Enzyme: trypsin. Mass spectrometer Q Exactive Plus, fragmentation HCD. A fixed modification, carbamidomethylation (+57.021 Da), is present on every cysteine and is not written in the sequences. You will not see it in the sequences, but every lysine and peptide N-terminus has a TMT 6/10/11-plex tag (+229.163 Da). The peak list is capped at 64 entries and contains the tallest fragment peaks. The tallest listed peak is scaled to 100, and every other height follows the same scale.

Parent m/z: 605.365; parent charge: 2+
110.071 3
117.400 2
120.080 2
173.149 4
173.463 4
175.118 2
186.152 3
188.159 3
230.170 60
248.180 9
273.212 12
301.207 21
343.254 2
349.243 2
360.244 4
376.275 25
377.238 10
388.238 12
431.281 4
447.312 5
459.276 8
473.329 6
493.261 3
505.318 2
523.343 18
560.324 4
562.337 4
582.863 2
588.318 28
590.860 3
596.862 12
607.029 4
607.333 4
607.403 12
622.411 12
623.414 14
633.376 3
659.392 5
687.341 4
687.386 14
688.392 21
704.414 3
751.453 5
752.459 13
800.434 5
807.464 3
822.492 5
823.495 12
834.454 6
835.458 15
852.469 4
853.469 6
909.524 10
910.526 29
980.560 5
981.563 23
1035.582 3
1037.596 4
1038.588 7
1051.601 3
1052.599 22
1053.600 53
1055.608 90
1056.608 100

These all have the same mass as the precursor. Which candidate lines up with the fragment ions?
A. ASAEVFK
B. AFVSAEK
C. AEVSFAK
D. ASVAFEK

A, sequence ASAEVFK. Matched b and y ions: 12 for A, 5 for B, 5 for C and 7 for D.

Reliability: high, 99%
Explained peaks: 120.080 is imm. F, 230.170 is intact tag, 273.212 is a1, 301.207 is b1, 360.244 is a2, 376.275 is y1, 388.238 is b2, 431.281 is a3, 459.276 is b3, 523.343 is y2, 560.324 is a4, 588.318 is b4, 622.411 is y3, 659.392 is a5, 687.386 is b5, 751.453 is y4, 822.492 is y5, 834.454 is b6, 909.524 is y6